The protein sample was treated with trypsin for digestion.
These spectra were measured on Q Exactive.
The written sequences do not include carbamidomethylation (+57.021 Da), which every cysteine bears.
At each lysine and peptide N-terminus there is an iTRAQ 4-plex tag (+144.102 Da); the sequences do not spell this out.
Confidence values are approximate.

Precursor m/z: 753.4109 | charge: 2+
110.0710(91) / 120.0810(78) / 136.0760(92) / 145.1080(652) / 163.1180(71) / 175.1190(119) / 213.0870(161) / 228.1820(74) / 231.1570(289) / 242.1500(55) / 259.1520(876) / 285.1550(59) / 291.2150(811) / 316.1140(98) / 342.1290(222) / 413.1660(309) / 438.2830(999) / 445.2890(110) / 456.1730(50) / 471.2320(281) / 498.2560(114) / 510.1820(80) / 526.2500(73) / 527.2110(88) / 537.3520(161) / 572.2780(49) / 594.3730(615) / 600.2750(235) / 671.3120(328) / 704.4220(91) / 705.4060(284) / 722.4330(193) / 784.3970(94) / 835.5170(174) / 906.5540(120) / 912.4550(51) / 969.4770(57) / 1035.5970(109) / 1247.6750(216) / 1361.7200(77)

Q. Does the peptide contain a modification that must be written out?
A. No, none.

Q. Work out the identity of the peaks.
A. 438.28 is y2, 259.15 is b1, 291.22 is y1, 145.11 is tag ion, 594.37 is y4, 671.31 is b5, 413.17 is internal PDEA, 231.16 is a1, 705.41 is y5-NH3, 471.23 is b3, 600.28 is b4, 342.13 is internal PDE, 1247.68 is y10, 722.43 is y5, 835.52 is y6, 537.35 is y3, 213.09 is internal PD, 906.55 is y7, 1035.60 is y8, 316.11 is internal DEA, 784.40 is b6, 120.08 is Imm-F, 526.25 is internal PDEAL, 285.16 is internal QGV, 969.48 is b8, 242.15 is internal LQ, 912.46 is b7, 572.28 is a4

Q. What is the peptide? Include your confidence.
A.
#1 NPDEALQGVFK	0.99

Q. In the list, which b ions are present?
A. b1, b3, b4, b5, b6, b7 and b8.

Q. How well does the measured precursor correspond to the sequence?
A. Error in ppm: -3.8 (calculated m/z 753.4137).